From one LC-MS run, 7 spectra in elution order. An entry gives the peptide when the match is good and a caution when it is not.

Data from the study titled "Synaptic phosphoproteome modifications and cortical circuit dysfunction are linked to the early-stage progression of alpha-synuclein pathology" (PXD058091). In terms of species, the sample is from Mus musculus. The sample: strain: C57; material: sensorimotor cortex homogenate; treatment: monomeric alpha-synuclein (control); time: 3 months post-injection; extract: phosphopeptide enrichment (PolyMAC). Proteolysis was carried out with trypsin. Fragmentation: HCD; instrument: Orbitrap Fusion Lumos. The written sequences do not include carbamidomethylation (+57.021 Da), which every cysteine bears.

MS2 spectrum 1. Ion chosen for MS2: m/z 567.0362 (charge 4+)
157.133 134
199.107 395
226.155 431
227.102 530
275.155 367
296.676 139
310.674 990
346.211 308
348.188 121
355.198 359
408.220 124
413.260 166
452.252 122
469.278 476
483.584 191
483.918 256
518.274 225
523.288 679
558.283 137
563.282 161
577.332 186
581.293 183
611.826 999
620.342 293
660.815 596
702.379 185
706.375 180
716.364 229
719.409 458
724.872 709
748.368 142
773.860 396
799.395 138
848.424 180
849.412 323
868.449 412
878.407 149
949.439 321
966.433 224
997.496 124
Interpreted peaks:
* 348.188 = y3 +NSK
* 702.379 = y6 +PEK
* 966.433 = y8 +PS[+79.9663]
* 660.815 = y11²⁺ +PKE
* 773.860 = y13²⁺ +PE
* 523.288 = b5
* 620.342 = b6 +P
* 310.674 = b6²⁺
* 719.409 = b7 +V
* 868.449 = y8-H3PO4
* 997.496 = y9-H3PO4
* 611.826 = y11-H3PO4²⁺
* 724.872 = y13-H3PO4²⁺
* 199.107 = int(PE-CO)
* 226.155 = int(PK)
* 227.102 = int(PE)
* 355.198 = int(KPE)
* 452.252 = int(PKPE)
* 581.293 = int(PEPKE)
Likeliest peptide: APKPEPVPEPKEPS[+79.9663]PEKNSK
Posterior probability: 0.90

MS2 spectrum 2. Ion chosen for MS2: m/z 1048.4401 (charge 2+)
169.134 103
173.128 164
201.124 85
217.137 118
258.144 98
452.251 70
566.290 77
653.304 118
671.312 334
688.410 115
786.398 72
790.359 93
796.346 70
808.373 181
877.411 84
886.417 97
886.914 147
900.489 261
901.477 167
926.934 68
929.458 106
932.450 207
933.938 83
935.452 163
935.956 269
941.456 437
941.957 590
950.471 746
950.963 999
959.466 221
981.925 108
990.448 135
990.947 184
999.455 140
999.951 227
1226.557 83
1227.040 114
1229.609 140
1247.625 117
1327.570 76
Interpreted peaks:
* 808.373 = y8
* 1327.570 = y12
* 790.359 = y8-H2O
* 1229.609 = y12-H3PO4
* 671.312 = b6-H3PO4
* 999.455 = p-H3PO4²⁺
* 999.951 = p-H3PO4²⁺ 13C
Likeliest peptide: ENRTST[+79.9663]PVRS[+79.9663]PGGSTMMK
Posterior probability: 0.35
Close rivals: ENRTS[+79.9663]TPVRS[+79.9663]PGGSTMMK [0.10]; ENRT[+79.9663]STPVRS[+79.9663]PGGSTMMK [0.05]; something else [0.50]

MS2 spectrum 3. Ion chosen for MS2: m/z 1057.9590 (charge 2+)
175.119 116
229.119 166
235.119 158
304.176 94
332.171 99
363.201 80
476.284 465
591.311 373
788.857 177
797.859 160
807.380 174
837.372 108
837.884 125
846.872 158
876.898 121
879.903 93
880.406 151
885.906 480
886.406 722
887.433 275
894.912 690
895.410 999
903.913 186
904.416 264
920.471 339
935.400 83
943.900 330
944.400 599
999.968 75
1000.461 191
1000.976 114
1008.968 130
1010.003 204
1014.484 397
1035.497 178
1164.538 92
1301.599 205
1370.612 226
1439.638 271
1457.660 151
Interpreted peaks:
* 175.119 = y1 +R
* 363.201 = y3 +ST
* 476.284 = y4 +L
* 591.311 = y5 +D
* 807.380 = y7 +TD
* 920.471 = y8 +L
* 1035.497 = y9 +D
* 1164.538 = y10 +E
* 1301.599 = y11 +H
* 943.900 = y16²⁺
* 229.119 = b2 +VE
* 1370.612 = y12-H3PO4
* 1457.660 = y13-H3PO4
* 797.859 = y14-H3PO4²⁺
* 894.912 = y16-H3PO4²⁺
* 1008.968 = p-H3PO4²⁺
* 332.171 = int(PPH)
* 895.410 = y16-H3PO4²⁺ 13C
* 944.400 = y16²⁺ 13C
Likeliest peptide: VEPPHSS[+79.9663]HEDLTDDLSTR
Posterior probability: 0.80
Close rivals: VEPPHS[+79.9663]SHEDLTDDLSTR [0.20]

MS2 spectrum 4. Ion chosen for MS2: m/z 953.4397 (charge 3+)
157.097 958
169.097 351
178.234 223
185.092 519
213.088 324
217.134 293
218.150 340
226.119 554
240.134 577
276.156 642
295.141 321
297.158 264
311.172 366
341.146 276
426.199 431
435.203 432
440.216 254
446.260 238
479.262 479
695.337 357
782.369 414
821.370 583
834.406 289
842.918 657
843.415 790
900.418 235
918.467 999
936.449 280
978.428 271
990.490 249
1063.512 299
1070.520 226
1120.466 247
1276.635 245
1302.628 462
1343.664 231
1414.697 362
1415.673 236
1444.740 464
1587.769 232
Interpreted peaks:
* 218.150 = y2 +AK
* 435.203 = y4 +GC
* 978.428 = y9
* 1302.628 = y12 +PVK
* 1587.769 = y15 +PST
* 842.918 = y16²⁺ +P
* 185.092 = b2 +SP
* 782.369 = b8
* 834.406 = y16-NH3²⁺
* 157.097 = a2
* 311.172 = int(VPN)
* 341.146 = int(PDQ)
* 843.415 = y16²⁺ 13C
Likeliest peptide: SPPDQSAVPNT[+79.9663]PPSTPVKLEEGDGCAK
Posterior probability: 0.85
Close rivals: something else [0.15]
Looks chimeric with: APAPAAPAAAEPQAEAPAAAASSEQSVAVKE/3 at m/z 953.48, with b2 169.097, b3 240.134, y2 276.156, y4 446.260, b6 479.262, b11 918.467, y13 1276.635, b15 1343.664, b16 1414.697

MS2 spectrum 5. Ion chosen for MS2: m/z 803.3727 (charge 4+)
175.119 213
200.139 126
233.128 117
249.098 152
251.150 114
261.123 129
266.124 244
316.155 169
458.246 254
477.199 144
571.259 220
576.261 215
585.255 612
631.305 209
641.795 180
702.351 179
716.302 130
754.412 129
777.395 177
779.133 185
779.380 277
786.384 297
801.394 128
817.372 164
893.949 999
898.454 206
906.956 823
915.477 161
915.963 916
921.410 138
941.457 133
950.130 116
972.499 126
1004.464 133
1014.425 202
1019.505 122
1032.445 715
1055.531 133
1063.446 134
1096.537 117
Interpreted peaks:
* 175.119 = y1 +R
* 915.477 = y8
* 458.246 = y8²⁺
* 266.124 = b2 +HQ
* 716.302 = b6
* 1032.445 = b9 +STQ
* 585.255 = b10²⁺ +H
* 641.795 = b11²⁺ +L
* 817.372 = b22³⁺
* 801.394 = y7-NH3
* 898.454 = y8-NH3
* 1055.531 = y10-H2O
* 915.963 = y17-H3PO4²⁺
* 972.499 = y18-H3PO4²⁺
* 249.098 = b2-NH3
* 1014.425 = b9-H2O
* 233.128 = int(PY-CO)
* 251.150 = int(HL)
* 261.123 = int(PY)
Likeliest peptide: HQETYGSTQHLPYS[+79.9663]EVVTSAPGTMTRPR
Posterior probability: 0.50
Close rivals: HQETYGSTQHLPYSEVVTS[+79.9663]APGTMTRPR [0.25]; HQETYGSTQHLPYSEVVT[+79.9663]SAPGTMTRPR [0.10]

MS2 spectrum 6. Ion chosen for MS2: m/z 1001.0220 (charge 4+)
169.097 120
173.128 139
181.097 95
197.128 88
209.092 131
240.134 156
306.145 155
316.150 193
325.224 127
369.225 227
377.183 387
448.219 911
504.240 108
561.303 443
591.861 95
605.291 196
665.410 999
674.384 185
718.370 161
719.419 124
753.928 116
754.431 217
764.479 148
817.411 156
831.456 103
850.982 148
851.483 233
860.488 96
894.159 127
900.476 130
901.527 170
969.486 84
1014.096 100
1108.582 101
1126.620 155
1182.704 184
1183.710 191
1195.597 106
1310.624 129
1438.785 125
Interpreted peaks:
* 369.225 = y3 +PPR
* 665.410 = y6 +PAK
* 764.479 = y7 +V
* 1182.704 = y11
* 591.861 = y11²⁺
* 719.419 = y14²⁺ +PGT
* 209.092 = b2 +[-17.0265]-QP
* 306.145 = b3 +P
* 377.183 = b4 +A
* 448.219 = b5 +A
* 561.303 = b6 +L
* 674.384 = b7 +I
* 817.411 = b16²⁺
* 753.928 = y15-H3PO4²⁺
* 850.982 = y17-H3PO4²⁺
* 1126.620 = b12-H3PO4
* 181.097 = a2
* 169.097 = int(PA)
* 197.128 = int(PV)
* 240.134 = int(PAA)
* 325.224 = int(PVK)
* 851.483 = y17-H3PO4²⁺ 13C
* 1183.710 = y11 13C
Likeliest peptide: [-17.0265]-QPPAALIKPASS[+79.9663]PPSQSASPVKPPS[+79.9663]PGTPALHVPAKPPR
Posterior probability: 0.45
Close rivals: [-17.0265]-QPPAALIKPAS[+79.9663]SPPSQSASPVKPPS[+79.9663]PGTPALHVPAKPPR [0.15]; [-17.0265]-QPPAALIKPASSPPSQSAS[+79.9663]PVKPPS[+79.9663]PGTPALHVPAKPPR [0.15]; something else [0.25]

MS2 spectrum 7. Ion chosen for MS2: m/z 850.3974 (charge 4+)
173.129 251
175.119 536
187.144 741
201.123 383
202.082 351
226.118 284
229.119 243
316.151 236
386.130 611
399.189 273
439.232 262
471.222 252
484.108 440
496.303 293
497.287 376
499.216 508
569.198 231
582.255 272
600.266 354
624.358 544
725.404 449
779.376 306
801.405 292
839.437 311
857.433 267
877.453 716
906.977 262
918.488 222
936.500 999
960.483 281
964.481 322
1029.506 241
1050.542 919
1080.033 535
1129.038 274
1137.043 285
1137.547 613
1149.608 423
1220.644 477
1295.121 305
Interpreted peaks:
* 175.119 = y1 +R
* 496.303 = y4 +ALH
* 624.358 = y6 +GA
* 725.404 = y7 +T
* 839.437 = y8 +N
* 936.500 = y9 +P
* 1050.542 = y10 +N
* 1149.608 = y11 +V
* 1220.644 = y12 +A
* 857.433 = y16²⁺
* 906.977 = y17²⁺ +V
* 964.481 = y18²⁺ +D
* 1137.043 = y21²⁺ +DTE
* 202.082 = b2 +SN
* 484.108 = b4 +S[+79.9663]D
* 918.488 = y9-H2O
* 386.130 = b4-H3PO4
* 499.216 = b5-H3PO4
* 600.266 = b6-H3PO4
* 173.129 = int(IS-CO)
* 201.123 = int(IS)
* 229.119 = int(DI)
* 316.151 = int(ISD)
* 1137.547 = y21²⁺ 13C
Likeliest peptide: SNS[+79.9663]DITISDIDTEDVLDQHAVNPNTGAALHR
Posterior probability: 0.85
Close rivals: something else [0.15]